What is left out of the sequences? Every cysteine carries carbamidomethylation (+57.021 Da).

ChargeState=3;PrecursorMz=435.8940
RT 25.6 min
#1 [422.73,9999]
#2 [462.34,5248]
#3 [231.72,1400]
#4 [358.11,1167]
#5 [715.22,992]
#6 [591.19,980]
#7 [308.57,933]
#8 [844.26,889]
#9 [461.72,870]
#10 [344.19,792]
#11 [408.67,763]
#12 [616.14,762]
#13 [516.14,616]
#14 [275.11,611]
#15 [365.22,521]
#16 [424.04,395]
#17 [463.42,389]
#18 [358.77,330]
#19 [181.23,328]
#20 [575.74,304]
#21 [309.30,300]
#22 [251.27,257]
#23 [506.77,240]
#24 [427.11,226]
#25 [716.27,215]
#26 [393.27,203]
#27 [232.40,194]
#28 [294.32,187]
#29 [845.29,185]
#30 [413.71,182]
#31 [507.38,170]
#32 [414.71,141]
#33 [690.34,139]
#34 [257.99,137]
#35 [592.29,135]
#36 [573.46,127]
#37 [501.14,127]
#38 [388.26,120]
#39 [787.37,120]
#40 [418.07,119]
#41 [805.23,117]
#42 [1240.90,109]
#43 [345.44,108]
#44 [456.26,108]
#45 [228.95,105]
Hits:
  HHPEDVEPALR(+6), 99%
Molecular formula: C50[13C]6H86N18O18
Share of listed intensity explained: 84%
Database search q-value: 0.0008
Measured neutral mass: 1304.660 Da
Order taken from the database: P3-E4
Interpreted peaks:
ion	m/z
b7^2	422.73
y4	462.34
y4^2	231.72
b6^2	358.11
b6	715.22
y5	591.19
b5^2	308.57
b7	844.26
a3	344.19
b5	616.14
y9^2	516.14
b2	275.11
y3	365.22
y4 iso1	463.42
y1	181.23
y10-18^2	575.74
b4^2	251.27
b9^2	506.77
b6 iso1	716.27
b7 iso1	845.29
y6	690.34
y5 iso1	592.29
b4	501.14

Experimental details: Species: Mus musculus. The sample: strain: TtT/GF; material: cultured cells; silac mix: vehicle (light) and TGFβ (heavy); fraction: fraction 7. Protease for the digest: trypsin. Spectrometer: LTQ Orbitrap. Fragment m/z values are accurate only to about 0.5.